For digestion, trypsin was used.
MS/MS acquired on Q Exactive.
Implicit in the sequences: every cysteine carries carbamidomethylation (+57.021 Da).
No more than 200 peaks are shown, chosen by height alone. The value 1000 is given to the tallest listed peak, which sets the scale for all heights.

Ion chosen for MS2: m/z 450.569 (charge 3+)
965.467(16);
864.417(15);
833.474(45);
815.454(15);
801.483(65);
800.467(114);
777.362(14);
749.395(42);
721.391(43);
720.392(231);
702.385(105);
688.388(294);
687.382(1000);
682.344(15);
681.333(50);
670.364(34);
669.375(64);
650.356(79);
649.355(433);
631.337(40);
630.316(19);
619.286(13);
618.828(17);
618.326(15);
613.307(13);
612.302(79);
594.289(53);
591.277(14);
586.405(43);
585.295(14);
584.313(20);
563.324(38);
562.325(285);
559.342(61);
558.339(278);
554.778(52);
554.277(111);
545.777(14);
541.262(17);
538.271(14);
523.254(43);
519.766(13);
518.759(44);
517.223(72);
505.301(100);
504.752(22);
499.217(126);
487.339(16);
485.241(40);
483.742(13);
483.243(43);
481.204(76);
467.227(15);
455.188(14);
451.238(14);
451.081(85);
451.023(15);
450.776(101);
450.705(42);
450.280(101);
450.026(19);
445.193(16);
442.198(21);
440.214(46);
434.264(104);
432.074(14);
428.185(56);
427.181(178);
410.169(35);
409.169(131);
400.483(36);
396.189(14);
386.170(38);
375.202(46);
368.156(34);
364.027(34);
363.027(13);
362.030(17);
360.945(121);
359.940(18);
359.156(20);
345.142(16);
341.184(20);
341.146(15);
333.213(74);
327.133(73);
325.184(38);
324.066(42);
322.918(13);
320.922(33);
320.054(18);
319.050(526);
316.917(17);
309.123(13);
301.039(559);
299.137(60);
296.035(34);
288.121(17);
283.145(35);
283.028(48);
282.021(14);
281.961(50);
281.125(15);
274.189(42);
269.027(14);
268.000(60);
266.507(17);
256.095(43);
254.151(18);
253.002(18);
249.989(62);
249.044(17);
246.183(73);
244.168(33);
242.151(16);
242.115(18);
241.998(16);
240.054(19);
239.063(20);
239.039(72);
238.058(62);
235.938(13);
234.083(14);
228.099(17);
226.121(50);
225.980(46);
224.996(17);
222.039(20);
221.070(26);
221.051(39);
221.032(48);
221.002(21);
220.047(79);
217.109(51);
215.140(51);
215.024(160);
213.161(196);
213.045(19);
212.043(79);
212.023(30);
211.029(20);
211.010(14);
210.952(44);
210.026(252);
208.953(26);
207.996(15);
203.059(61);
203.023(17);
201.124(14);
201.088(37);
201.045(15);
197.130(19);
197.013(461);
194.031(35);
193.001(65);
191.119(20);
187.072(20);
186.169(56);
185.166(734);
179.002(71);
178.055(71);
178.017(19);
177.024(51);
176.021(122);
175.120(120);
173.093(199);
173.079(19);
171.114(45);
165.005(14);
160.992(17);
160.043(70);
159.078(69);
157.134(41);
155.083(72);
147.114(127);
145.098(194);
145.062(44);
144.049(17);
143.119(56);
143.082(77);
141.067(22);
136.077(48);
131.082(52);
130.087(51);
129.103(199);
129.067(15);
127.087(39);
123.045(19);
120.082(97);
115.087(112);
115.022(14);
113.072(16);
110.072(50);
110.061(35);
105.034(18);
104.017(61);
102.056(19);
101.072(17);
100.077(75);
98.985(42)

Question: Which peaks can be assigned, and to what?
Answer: 147.114 is y_1, 246.183 is y_2, 333.213 is y_3, 434.264 is y_4, 505.301 is y_5, 562.325 is y_6, 649.355 is y_7, 325.184 is y_7++, 720.392 is y_8, 833.474 is y_9, 173.093 is b_2, 359.156 is b_4, 517.223 is b_6, 630.316 is b_7, 129.103 is y_1-H2O, 130.087 is y_1-NH3, 702.385 is y_8-H2O, 155.083 is b_2-H2O, 226.121 is b_3-H2O, 341.146 is b_4-H2O, 499.217 is b_6-H2O, 612.302 is b_7-H2O, 145.098 is a_2, 288.121 is int TAD, 345.142 is int TADG, 563.324 is y_6 isotope, 613.307 is b_7-H2O isotope, 650.356 is y_7 isotope, 721.391 is y_8 isotope

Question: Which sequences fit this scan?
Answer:
1. ATADGTLASGATSVK (99%)